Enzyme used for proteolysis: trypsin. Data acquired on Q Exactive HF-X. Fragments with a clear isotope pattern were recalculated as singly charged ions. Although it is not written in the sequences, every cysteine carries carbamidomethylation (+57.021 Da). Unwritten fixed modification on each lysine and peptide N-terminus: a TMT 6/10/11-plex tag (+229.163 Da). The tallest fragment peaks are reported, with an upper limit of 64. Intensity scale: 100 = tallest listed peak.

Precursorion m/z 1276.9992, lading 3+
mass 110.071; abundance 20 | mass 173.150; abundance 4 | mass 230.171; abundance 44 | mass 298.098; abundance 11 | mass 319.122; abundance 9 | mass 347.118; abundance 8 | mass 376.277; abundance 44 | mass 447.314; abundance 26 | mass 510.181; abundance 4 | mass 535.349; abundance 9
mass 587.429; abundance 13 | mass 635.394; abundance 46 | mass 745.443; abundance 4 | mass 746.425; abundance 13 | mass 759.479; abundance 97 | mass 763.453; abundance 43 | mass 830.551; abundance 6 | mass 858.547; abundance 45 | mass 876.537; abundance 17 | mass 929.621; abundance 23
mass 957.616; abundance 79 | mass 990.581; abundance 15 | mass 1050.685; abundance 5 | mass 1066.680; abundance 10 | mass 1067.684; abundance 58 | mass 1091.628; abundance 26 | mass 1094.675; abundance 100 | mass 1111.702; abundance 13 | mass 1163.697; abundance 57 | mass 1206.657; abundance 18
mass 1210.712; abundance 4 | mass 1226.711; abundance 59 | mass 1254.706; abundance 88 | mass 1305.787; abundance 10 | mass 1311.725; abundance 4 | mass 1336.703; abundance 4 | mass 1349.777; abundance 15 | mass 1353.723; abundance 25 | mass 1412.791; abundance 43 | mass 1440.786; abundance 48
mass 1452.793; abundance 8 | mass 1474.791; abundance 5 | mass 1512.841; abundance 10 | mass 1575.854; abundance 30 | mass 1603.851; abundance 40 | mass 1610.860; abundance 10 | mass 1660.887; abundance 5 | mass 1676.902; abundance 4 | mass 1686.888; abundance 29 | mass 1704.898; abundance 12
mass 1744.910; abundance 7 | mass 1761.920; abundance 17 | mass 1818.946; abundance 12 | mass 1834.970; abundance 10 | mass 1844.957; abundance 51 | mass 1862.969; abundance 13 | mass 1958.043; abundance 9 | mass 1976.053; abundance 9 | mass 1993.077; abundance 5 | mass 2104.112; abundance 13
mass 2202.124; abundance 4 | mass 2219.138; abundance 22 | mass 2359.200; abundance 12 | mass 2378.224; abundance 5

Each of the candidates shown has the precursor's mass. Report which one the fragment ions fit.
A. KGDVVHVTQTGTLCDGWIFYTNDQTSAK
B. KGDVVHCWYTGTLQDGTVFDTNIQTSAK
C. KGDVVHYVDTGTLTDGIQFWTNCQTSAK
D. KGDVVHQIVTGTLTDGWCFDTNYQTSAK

Answer: B

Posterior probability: 0.99
Peak identities:
110.071,Imm-H
230.171,whole tag
298.098,int. HC
319.122,int. CW-CO
347.118,int. CW
376.277,y1
447.314,y2
510.181,int. CWY
587.429,b1
635.394,y4
745.443,y5-H2O
746.425,y5-NH3
759.479,b3
763.453,y5
830.551,a4
858.547,b4
876.537,y6
929.621,a5
957.616,b5
990.581,y7
1066.680,a6
1091.628,y8
1094.675,b6
1206.657,y9
1226.711,a7
1254.706,b7
1336.703,y10-NH3
1353.723,y10
1412.791,a8
1440.786,b8
1452.793,y11
1575.854,a9
1603.851,b9
1610.860,y13
1676.902,a10
1686.888,b10-H2O
1704.898,b10
1761.920,b11
1834.970,a12
1844.957,b12-H2O
1862.969,b12
1958.043,b13-H2O
1976.053,b13
2104.112,b14
2202.124,b15-NH3
2219.138,b15
2359.200,b17-H2O